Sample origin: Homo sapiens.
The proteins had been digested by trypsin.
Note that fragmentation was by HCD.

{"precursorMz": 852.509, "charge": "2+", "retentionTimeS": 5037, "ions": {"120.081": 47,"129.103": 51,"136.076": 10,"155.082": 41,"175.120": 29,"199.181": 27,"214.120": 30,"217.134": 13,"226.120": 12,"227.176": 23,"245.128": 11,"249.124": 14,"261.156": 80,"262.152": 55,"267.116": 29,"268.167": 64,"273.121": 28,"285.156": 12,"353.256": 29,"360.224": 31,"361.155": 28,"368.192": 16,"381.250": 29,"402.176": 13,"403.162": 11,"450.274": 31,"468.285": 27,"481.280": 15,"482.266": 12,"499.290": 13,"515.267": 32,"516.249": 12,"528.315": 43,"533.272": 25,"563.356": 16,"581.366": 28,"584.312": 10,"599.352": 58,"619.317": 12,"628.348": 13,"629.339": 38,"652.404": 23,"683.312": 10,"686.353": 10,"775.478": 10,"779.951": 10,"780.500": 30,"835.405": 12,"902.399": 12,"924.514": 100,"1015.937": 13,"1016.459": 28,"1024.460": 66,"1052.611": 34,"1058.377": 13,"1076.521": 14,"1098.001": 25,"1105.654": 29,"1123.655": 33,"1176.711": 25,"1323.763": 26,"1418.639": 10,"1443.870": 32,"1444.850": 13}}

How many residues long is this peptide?
It contains 17 residues.

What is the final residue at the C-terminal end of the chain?
K (lysine).

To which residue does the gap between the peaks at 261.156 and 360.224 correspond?
The gap amounts to 99.068; the matching residue is valine (V) at residue mass 99.068.

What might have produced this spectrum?
PGLLSLAKPLDAPAVNK, probability 0.99

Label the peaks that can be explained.
m/z 129.10: y1-18
m/z 155.08: b2
m/z 199.18: internal LL-28
m/z 214.12: internal VN
m/z 227.18: internal LL
m/z 261.16: y2
m/z 268.17: b3
m/z 285.16: internal AVN
m/z 353.26: a4
m/z 360.22: y3
m/z 381.25: b4
m/z 450.27: b5-18
m/z 468.29: b5
m/z 528.32: y5
m/z 563.36: b6-18
m/z 581.37: b6
m/z 599.35: y6
m/z 652.40: b7
m/z 775.48: y15^2
m/z 780.50: b8
m/z 924.51: y9
m/z 1052.61: y10
m/z 1105.65: b11
m/z 1123.66: y11
m/z 1176.71: b12
m/z 1323.76: y13
m/z 1443.87: b15

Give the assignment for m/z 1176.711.
Assignment for m/z 1176.711: b12, i.e. the first 12 residues (PGLLSLAKPLDA), charge 1+.

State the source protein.
Protein Wiz (WIZ, O95785), residues 948 to 964.

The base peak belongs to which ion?
The signal at m/z 924.514 is annotated y9: the last 9 residues (PLDAPAVNK), charge 1+.

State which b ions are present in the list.
b2, b3, b4, b5, b6, b7, b8, b11, b12 and b15.